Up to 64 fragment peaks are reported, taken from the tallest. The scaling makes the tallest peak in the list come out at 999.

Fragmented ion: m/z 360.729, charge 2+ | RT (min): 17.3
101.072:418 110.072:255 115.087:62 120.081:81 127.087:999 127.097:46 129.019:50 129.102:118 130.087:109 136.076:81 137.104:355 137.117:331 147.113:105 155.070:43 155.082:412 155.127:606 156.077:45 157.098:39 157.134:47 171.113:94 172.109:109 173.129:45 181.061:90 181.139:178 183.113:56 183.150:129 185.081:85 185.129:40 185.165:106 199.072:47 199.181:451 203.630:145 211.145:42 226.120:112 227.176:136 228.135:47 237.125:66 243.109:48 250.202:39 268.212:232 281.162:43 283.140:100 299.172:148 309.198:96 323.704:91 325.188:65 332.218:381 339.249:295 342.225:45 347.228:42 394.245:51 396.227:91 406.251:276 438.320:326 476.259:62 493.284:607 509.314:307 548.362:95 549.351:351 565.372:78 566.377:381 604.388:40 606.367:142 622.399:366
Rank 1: GPQVALK(+8.01) (99%)
Modified residues: a heavy SILAC label on K7 | Molecular formula: C26[13C]6H57N7[15N]2O9 | Theoretical neutral mass: 719.4421 Da | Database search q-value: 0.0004 | From protein: Neuroblast differentiation-associated protein AHNAK (AHNAK, Q09666) | Taxon: Homo sapiens | Observed mass: 719.443 Da
Fragment annotation: 101.072 -> imm(Q) | 127.087 -> a2 | 137.117 -> y1-H2O | 155.082 -> b2 | 155.127 -> y1 | 250.202 -> y2-H2O | 268.212 -> y2 | 283.140 -> b3 | 299.172 -> int(QVA) | 323.704 -> y6-NH3²⁺ | 325.188 -> int(PQV) | 332.218 -> y6²⁺ | 339.249 -> y3 | 396.227 -> int(PQVA) | 438.320 -> y4 | 549.351 -> y5-NH3 | 566.377 -> y5

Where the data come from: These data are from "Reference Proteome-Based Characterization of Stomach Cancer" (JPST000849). The sample comes from Homo sapiens. enzyme=trypsin. Note that the data were acquired on Q Exactive with HCD fragmentation.